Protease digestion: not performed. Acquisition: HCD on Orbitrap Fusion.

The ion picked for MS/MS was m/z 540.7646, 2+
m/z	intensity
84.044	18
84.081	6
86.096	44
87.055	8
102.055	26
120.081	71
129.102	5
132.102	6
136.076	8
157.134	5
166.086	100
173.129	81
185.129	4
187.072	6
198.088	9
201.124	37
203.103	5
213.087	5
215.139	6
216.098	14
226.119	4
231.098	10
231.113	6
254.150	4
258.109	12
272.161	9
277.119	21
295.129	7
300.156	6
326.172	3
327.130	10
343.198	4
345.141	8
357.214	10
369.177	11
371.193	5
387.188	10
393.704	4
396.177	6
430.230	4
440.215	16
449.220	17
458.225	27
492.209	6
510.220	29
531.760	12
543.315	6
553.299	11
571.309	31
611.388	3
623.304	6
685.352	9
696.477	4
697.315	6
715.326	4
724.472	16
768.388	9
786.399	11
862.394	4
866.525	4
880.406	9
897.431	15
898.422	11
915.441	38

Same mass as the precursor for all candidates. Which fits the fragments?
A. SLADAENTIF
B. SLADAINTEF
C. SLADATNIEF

Answer B: SLADAINTEF. b and y ions matched in the spectrum: 8 for A, 14 for B and 10 for C.

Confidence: 99%
Peak annotations: y1 = 166.086, y2 = 295.129, y3 = 396.177, y4 = 510.220, y5 = 623.304, y8 = 880.406, b2 = 201.124, b3 = 272.161, b4 = 387.188, b5 = 458.225, b6 = 571.309, b7 = 685.352, b8 = 786.399, b9 = 915.441, y2-18 = 277.119, y4-18 = 492.209, y8-18 = 862.394, b3-18 = 254.150, b4-18 = 369.177, b5-18 = 440.215, b6-18 = 553.299, b8-18 = 768.388, b9-18 = 897.431, b9-17 = 898.422, a2 = 173.129, a5 = 430.230, a6 = 543.315, p-18^2+ = 531.760, internal-LA-28 = 157.134, internal-LA = 185.129, internal-AD = 187.072, internal-NT-18 = 198.088, internal-TE-28 = 203.103, internal-TE-18 = 213.087, internal-NT = 216.098, internal-TE = 231.098, internal-ADA = 258.109, internal-LAD = 300.156, internal-NTE-18 = 327.130, internal-NTE = 345.141, internal-LADA = 371.193, imm E-18 = 84.044, imm L/I = 86.096, imm N = 87.055, imm E = 102.055, imm F = 120.081